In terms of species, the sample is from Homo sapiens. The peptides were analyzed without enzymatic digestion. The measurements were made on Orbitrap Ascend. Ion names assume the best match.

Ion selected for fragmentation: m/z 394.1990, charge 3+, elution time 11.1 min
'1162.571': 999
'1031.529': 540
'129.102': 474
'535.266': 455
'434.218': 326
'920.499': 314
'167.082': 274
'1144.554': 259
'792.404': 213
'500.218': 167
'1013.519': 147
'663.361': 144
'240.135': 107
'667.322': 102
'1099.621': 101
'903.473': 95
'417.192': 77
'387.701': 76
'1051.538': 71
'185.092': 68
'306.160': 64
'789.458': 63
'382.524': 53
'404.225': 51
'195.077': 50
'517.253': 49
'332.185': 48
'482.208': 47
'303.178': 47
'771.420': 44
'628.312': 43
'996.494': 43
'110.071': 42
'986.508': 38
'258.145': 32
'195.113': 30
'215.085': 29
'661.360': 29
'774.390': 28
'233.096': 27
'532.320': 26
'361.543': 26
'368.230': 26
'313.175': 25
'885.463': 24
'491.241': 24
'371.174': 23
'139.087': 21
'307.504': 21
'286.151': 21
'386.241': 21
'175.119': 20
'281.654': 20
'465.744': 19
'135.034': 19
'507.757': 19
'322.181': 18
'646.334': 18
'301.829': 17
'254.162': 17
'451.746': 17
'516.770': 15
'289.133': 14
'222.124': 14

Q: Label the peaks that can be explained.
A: 306.160 (y2), 434.218 (y3), 535.266 (y4), 663.361 (y5), 332.185 (y5++), 792.404 (y6), 920.499 (y7), 307.504 (y7+++), 1051.538 (y8), 1031.529 (b8), 289.133 (y2-NH3), 417.192 (y3-NH3), 517.253 (y4-H2O), 774.390 (y6-H2O), 387.701 (y6-H2O++), 903.473 (y7-NH3), 451.746 (y7-H2O++), 371.174 (b3-H2O), 500.218 (b4-H2O), 628.312 (b5-H2O), 1013.519 (b8-H2O), 507.757 (b8-NH3++), 233.096 (a2), 240.135 (internal KE-H2O), 258.145 (internal KE), 368.230 (internal KEK-H2O), 386.241 (internal KEK)

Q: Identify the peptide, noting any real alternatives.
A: EMKEKTQRM
Reliability: 0.99